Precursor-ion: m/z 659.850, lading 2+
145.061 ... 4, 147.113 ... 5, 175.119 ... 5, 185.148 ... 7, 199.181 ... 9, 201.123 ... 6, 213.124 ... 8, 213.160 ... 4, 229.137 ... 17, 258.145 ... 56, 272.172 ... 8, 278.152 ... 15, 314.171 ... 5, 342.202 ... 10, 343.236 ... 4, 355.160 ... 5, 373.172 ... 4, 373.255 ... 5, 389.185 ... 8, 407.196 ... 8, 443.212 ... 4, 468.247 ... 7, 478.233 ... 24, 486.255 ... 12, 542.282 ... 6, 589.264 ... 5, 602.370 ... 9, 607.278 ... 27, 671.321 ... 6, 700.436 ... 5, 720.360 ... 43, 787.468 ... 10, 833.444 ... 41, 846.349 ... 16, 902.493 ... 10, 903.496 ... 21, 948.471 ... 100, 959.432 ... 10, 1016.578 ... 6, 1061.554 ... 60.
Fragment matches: y1+ +K at 147.11, y2+ +M at 278.15, y3+ +E at 407.20, y4+ +A at 478.23, y5+ +E at 607.28, y6+ +L at 720.36, y7+ +L at 833.44, y8+ +D at 948.47, y9+ +L at 1061.55, b2+ +SG at 145.06, b3+ +L at 258.15, b5+ +LD at 486.26, y3-H2O+ at 389.19, y5-H2O+ at 589.26, b5-H2O+ at 468.25, internal LEA at 314.17, internal LLD at 342.20, internal LEAE at 443.21
Best candidate: SGLLDLLEAEMK
Estimated confidence: toss-up
Runners-up: SGILDLLEAEMK [toss-up]

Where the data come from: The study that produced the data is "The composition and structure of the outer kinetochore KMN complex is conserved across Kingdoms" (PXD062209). Sample species: Arabidopsis thaliana. Sample conditions: material: cell suspension culture; extract: GSrhino affinity purification, on-bead digest. The digest was prepared with trypsin. MS used: Q Exactive.